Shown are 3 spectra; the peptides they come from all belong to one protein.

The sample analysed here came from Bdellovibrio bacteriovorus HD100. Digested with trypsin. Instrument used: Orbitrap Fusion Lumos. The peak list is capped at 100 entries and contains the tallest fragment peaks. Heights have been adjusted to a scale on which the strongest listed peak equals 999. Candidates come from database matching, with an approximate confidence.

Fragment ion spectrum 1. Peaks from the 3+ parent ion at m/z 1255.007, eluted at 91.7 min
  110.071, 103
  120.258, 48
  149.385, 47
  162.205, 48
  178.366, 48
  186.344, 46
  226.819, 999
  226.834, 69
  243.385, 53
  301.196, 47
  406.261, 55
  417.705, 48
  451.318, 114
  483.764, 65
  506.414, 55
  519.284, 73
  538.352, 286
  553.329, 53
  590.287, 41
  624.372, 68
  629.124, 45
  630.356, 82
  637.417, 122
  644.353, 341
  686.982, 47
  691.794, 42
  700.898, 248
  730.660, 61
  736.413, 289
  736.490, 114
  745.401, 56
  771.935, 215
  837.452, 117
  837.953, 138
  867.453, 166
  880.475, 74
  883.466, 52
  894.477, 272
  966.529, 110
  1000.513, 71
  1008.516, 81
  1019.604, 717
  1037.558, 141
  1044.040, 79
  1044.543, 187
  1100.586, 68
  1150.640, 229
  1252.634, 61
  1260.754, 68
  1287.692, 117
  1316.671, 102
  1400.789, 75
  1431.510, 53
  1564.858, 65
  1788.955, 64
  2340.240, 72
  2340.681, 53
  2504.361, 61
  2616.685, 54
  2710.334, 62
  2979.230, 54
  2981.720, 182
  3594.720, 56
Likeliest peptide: [TMTpro]-TFAQDVALHIAAMNPMAISSEQIPADVVSK[TMTpro] (99%)
Peak annotations: {"451.318": "y1", "538.352": "y2", "637.417": "y3", "736.490": "y4", "1019.604": "y7", "1260.754": "y9", "406.261": "b1", "553.329": "b2", "624.372": "b3", "867.453": "b5", "966.529": "b6", "1037.558": "b7", "1150.640": "b8", "1287.692": "b9", "644.353": "b9(2+)", "1400.789": "b10", "700.898": "b10(2+)", "736.413": "b11(2+)", "771.935": "b12(2+)", "837.452": "b13(2+)", "894.477": "b14(2+)", "1008.516": "b16(2+)", "1044.040": "b17(2+)", "1100.586": "b18(2+)", "110.071": "Imm-H", "837.953": "b13(2+)+i", "1044.543": "b17(2+)+i"}

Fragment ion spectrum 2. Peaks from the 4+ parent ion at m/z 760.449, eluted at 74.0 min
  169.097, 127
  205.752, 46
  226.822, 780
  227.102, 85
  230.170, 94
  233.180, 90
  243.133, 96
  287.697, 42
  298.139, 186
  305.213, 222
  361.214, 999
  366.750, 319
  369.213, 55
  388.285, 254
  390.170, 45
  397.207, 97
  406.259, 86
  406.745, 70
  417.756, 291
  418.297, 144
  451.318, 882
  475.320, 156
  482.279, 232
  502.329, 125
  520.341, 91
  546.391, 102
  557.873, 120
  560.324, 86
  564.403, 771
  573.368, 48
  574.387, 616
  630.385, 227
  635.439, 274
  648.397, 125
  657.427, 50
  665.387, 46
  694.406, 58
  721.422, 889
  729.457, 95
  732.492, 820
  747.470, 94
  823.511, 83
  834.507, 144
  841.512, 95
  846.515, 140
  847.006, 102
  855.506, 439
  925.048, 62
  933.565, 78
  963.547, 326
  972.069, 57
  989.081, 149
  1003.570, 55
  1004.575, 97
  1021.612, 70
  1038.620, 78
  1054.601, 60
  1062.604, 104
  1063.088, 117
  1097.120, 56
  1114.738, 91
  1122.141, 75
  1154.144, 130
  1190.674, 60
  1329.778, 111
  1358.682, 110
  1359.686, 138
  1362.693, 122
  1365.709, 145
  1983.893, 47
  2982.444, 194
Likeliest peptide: [TMTpro]-IGVM[Oxidation]IEVGASK[TMTpro]PEAVSNPALK[TMTpro] (99%)
Peak annotations: {"451.318": "y1", "564.403": "y2", "635.439": "y3", "732.492": "y4", "366.750": "y4(2+)", "933.565": "y6", "1329.778": "y10", "665.387": "y10(2+)", "925.048": "y12(2+)", "989.081": "y14(2+)", "1038.620": "y15(2+)", "418.297": "b1", "475.320": "b2", "574.387": "b3", "721.422": "b4", "834.507": "b5", "963.547": "b6", "1190.674": "b9", "855.506": "b11(2+)", "1097.120": "b16(2+)", "1154.144": "b17(2+)", "657.427": "b4-CH4SO", "546.391": "a3", "169.097": "int. PA", "227.102": "int. PE", "243.133": "int. IE", "298.139": "int. PEA", "390.170": "int. M[Oxidation]IE", "397.207": "int. PEAV", "502.329": "int. SK[TMTpro]-H2O", "520.341": "int. SK[TMTpro]", "648.397": "int. GASK[TMTpro]", "305.213": "whole tag"}

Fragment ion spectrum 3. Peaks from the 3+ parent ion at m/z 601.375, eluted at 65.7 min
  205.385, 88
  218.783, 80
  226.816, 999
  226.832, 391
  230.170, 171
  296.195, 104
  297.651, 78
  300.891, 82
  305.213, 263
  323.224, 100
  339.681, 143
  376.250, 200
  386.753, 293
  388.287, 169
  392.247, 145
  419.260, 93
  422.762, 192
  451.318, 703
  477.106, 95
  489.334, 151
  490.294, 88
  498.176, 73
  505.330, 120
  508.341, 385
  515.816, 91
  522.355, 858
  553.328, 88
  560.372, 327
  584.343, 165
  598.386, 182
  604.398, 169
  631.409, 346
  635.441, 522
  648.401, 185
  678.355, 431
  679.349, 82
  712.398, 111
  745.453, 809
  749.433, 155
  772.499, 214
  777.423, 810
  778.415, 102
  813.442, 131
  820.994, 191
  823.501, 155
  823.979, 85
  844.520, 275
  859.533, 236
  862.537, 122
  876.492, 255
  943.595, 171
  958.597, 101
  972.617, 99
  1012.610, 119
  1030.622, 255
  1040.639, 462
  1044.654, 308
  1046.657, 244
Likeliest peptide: [TMTpro]-ALAANVVSHLAK[TMTpro] (99%)
Peak annotations: {"451.318": "y1", "522.355": "y2", "635.441": "y3", "772.499": "y4", "386.753": "y4(2+)", "859.533": "y5", "958.597": "y6", "376.250": "b1", "489.334": "b2", "560.372": "b3", "631.409": "b4", "745.453": "b5", "844.520": "b6", "943.595": "b7", "1030.622": "b8", "584.343": "b9(2+)", "505.330": "y2-NH3", "1040.639": "y7-NH3", "1012.610": "b8-H2O", "305.213": "whole tag"}

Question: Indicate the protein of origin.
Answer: Elongation factor Ts (tsf, P61331).

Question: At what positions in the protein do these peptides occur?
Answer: ALAANVVSHLAK (90-101), IGVMIEVGASKPEAVSNPALK (162-182), TFAQDVALHIAAMNPMAISSEQIPADVVSK (183-212).

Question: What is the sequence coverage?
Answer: covered=63; length=308 residues; coverage=20%